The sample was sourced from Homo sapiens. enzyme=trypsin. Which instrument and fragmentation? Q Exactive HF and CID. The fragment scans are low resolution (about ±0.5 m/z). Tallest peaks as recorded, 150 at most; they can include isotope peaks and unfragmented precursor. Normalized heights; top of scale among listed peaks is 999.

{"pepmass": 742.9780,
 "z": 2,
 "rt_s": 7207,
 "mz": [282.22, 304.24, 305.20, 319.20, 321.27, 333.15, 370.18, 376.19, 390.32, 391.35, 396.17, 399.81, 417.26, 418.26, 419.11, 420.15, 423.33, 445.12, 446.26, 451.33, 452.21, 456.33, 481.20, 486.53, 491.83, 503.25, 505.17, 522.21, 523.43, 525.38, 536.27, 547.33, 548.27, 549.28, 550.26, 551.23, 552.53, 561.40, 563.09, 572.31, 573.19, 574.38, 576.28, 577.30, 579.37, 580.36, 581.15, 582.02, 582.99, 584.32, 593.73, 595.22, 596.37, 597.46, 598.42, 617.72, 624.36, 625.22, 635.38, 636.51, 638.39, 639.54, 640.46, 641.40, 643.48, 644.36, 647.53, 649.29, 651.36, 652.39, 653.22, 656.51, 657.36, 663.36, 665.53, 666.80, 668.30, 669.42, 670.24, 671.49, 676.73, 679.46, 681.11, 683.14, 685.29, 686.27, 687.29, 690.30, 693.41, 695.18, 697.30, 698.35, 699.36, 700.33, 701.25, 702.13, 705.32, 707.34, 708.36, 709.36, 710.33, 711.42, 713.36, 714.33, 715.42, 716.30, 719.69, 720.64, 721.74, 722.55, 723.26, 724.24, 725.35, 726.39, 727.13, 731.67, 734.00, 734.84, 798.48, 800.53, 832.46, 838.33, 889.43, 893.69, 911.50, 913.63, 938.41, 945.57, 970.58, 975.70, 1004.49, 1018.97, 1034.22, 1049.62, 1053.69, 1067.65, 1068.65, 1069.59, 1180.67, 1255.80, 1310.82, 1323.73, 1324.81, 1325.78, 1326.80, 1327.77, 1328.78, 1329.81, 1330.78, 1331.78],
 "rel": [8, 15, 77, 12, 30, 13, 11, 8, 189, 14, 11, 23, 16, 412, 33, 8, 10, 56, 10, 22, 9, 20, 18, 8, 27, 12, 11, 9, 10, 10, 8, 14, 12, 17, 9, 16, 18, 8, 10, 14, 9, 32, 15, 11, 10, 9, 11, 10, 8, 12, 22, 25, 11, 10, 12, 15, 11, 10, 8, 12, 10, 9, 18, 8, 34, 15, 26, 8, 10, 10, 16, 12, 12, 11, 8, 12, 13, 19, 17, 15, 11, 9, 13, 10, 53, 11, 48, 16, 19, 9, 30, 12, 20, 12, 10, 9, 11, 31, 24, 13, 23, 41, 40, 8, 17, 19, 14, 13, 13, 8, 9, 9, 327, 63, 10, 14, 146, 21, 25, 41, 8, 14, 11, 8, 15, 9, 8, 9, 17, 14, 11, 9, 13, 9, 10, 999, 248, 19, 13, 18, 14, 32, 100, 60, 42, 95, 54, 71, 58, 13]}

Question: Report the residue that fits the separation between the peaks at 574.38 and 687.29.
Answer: Peak-to-peak difference 112.91; matches leucine or isoleucine (L/I), residue mass 113.08.

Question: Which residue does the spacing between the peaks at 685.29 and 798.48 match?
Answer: Gap of 113.19 observed, consistent with residue mass 113.08 for leucine or isoleucine (L/I).

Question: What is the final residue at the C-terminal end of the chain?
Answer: Arginine (R)

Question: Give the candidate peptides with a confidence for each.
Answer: [TMTpro]-IPGIIIAASAVR, 0.99

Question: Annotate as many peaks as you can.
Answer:
a1	390.32
b1	418.26
b1 iso1	419.11
y6	574.38
b4	685.29
b4 iso1	686.27
y7	687.29
parent-H2O++	734.00
b5	798.48
y8	800.53
y11	1067.65
y11 iso1	1068.65

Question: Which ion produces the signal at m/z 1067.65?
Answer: What appears at m/z 1067.65 is y11, namely the last 11 residues (PGIIIAASAVR), charge 1+.

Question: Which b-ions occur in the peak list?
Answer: b1, b4 and b5.

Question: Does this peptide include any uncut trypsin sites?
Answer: None present.